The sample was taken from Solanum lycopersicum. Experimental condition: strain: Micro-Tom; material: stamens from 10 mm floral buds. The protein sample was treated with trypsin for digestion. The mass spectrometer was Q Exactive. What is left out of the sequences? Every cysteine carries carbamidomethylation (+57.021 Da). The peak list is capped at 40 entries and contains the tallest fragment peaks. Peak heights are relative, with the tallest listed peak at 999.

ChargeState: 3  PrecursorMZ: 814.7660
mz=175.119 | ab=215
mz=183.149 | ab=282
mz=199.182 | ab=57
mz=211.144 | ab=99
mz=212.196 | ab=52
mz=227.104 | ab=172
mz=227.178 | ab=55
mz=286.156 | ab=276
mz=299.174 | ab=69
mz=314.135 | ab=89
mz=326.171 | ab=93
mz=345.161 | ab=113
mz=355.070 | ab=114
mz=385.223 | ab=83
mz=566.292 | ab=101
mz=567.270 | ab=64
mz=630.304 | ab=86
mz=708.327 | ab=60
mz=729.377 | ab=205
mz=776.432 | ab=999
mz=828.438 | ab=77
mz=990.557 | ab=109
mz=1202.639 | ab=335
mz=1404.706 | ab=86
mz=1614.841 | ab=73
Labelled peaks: y1 175.119; PI-28 internal 183.149; PI internal 211.144; y3^2 227.104; b2 286.156; PDT internal 314.135; PID internal 326.171; VMN internal 345.161; b3 385.223; y4 566.292; b5 630.304; b6 729.377; y6 776.432; b7 828.438; y8 990.557; y10 1202.639; y12 1404.706; y14 1614.841
Best hit: VWVMNVVPIDSPDTLPIIYDR
P(correct): 0.99
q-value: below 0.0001
Protein: Methyltransferase (LOC101252680, A0A3Q7G6U9)
Position in protein: 638-658
Observed mass: 2441.276 Da
Residues the ladder does not order: V1-W2, M4-N5, P8-I9, D10-S11, P12-D13, T14-L15, P16-I17, Y19-D20